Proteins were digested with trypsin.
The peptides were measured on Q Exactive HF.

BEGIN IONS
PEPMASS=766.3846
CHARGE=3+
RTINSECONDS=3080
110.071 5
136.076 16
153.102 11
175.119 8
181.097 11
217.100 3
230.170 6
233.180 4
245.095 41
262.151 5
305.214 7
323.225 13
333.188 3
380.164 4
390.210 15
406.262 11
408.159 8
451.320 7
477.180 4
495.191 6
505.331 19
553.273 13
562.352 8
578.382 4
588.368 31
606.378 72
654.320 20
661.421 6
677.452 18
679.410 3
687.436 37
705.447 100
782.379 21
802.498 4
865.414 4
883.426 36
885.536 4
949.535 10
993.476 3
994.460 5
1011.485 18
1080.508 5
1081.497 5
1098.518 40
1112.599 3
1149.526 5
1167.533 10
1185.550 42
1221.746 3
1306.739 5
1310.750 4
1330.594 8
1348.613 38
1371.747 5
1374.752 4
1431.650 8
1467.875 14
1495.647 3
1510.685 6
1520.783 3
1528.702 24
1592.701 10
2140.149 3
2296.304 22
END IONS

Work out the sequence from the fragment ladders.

In neutral form, the 3+ precursor at m/z 766.3846 has a mass of 2296.132 Da.

From a start of water plus a proton (19.018), the y ions read from the C-terminal end:
y1 175.119: +156.101 = R
y2 262.151: +87.032 = S
y3 333.188: +71.037 = A
y4 390.210: +57.022 = G
y5 553.273: +163.063 = Y
y6 654.320: +101.047 = T
y7 782.379: +128.059 = Q
y8 883.426: +101.047 = T
y9 1011.485: +128.059 = Q
y10 1098.518: +87.033 = S
y11 1185.550: +87.032 = S
y12 1348.613: +163.063 = Y
y13 1495.647: +147.034 = M(+15.99)
y14 1592.701: +97.054 = P
Going from the last y ion to the whole peptide (MH+): 704.44 = an open gap

The b ions, taken from the N-terminus, build up from a proton (1.007):
b1 406.262: +405.255 = T with the terminal +304.21
b2 505.331: +99.069 = V
b3 606.378: +101.047 = T
b4 705.447: +99.069 = V
b5 802.498: +97.051 = P
b6 949.535: +147.037 = M(+15.99)
b7 1112.599: +163.064 = Y

Peptide matched to the spectrum: (tmtpro)-TVTVPM(ox)YSSQTQTYGASR, computed mass 2296.133 Da.

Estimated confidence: 99%
Ions assigned: 175.12 (y1), 262.15 (y2), 333.19 (y3), 390.21 (y4), 553.27 (y5), 654.32 (y6), 782.38 (y7), 883.43 (y8), 1011.49 (y9), 1098.52 (y10), 1185.55 (y11), 1348.61 (y12), 1495.65 (y13), 1592.70 (y14), 406.26 (b1), 505.33 (b2), 606.38 (b3), 705.45 (b4), 802.50 (b5), 949.54 (b6), 1112.60 (b7), 865.41 (y8-H2O), 993.48 (y9-H2O), 994.46 (y9-NH3), 1080.51 (y10-H2O), 1081.50 (y10-NH3), 1167.53 (y11-H2O), 1330.59 (y12-H2O), 1431.65 (y13-CH4SO), 1528.70 (y14-CH4SO), 588.37 (b3-H2O), 687.44 (b4-H2O), 885.54 (b6-CH4SO), 578.38 (a3), 677.45 (a4), 217.10 (internal PM(ox)-CO), 245.10 (internal PM(ox)), 408.16 (internal PM(ox)Y), 495.19 (internal PM(ox)YS), 136.08 (Imm-Y), 305.21 (whole tag)